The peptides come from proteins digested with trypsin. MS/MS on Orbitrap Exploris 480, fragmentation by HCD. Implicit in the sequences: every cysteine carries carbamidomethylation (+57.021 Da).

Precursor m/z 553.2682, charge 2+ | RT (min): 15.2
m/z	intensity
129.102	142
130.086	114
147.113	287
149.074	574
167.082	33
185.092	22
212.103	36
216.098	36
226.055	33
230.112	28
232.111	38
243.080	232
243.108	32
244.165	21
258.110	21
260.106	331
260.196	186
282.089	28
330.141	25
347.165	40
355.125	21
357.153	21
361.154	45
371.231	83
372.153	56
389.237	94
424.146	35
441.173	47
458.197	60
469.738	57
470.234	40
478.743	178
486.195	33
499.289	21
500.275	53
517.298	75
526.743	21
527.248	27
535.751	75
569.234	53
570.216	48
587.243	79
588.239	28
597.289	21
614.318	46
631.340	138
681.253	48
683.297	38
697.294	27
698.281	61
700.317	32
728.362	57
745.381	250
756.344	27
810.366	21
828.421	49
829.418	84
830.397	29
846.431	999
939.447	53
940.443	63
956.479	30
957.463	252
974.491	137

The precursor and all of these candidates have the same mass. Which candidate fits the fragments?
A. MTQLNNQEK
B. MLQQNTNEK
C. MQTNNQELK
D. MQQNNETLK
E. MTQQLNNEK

C. Matched b and y ion counts: 5 for A, 3 for B, 10 for C, 5 for D and 5 for E.

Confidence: 99%
Assigned peaks:
ion	m/z
y1-H2O	129.102
y1-NH3	130.086
y1	147.113
internal-QT-H2O	212.103
internal-TN	216.098
internal-QT	230.112
a2	232.111
b2-NH3	243.080
internal-NQ	243.108
internal-QE	258.110
b2	260.106
y2	260.196
internal-TNN	330.141
internal-NNQ	357.153
b3	361.154
y3-H2O	371.231
internal-NQE	372.153
y3	389.237
internal-QTNN	458.197
y8-H2O^2	478.743
internal-NNQE	486.195
y4-H2O	499.289
y4-NH3	500.275
y4	517.298
y5-NH3	614.318
y5	631.340
y6-NH3	728.362
y6	745.381
y7-H2O	828.421
y7	846.431
y8-H2O	956.479
y8-NH3	957.463
y8	974.491